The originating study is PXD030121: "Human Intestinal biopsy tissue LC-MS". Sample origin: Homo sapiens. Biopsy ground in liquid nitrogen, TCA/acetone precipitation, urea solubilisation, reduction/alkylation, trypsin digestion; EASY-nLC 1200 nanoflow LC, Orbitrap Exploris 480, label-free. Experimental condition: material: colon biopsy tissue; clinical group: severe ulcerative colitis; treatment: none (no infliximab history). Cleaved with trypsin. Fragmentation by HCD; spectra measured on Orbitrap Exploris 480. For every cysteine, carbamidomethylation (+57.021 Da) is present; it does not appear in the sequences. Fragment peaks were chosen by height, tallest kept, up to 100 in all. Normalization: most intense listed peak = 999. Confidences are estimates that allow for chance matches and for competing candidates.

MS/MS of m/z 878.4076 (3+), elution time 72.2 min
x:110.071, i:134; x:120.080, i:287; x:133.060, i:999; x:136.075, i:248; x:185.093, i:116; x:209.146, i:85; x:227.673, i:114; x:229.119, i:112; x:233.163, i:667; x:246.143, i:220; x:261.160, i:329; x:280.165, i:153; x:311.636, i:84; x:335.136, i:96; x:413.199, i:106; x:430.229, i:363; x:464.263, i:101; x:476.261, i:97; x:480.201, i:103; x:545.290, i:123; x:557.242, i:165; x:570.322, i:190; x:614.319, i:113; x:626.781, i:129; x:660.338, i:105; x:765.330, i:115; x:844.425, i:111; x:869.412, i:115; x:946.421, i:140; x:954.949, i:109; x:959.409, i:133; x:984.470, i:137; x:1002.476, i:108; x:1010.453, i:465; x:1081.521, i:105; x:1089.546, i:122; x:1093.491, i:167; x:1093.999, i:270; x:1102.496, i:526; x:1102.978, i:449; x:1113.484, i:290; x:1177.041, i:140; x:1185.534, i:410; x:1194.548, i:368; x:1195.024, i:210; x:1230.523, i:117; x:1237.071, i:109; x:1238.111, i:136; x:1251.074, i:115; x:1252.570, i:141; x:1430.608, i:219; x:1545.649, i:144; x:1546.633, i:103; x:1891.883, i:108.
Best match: FIVDGWHEMDAENPLHQPSPSLN
Assignment confidence: fairly high
Formula: C117H169N31O37S | Calculated mass: 2632.2016 Da | Matched intensity: 60% | Backbone bonds with an ion: 10 of 22 | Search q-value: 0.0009 | Protein: Hydroxyacyl-coenzyme A dehydrogenase, mitochondrial (HADH, Q16836) | Termini: one end was not made by the enzyme | Stretches of unproven order: F1-I2, V3-E8, M9-D10, A11-E12, P14-H16, P18-S19, P20-S21
Interpreted peaks:
mz,ion
133.060,y1
246.143,y2
430.229,y4
614.319,y6
545.290,y10^2
261.160,b2
984.470,b8
1230.523,b10
1430.608,b12
946.421,b16^2
1010.453,b17^2
1102.496,b19^2
1194.548,b21^2
1251.074,b22^2
229.119,y2-NH3
413.199,y4-NH3
1093.491,b19-H2O^2
1093.999,b19-NH3^2
1185.534,b21-H2O^2
233.163,a2
185.093,internal-PS
476.261,internal-PLHQ
110.071,H immonium
120.080,F immonium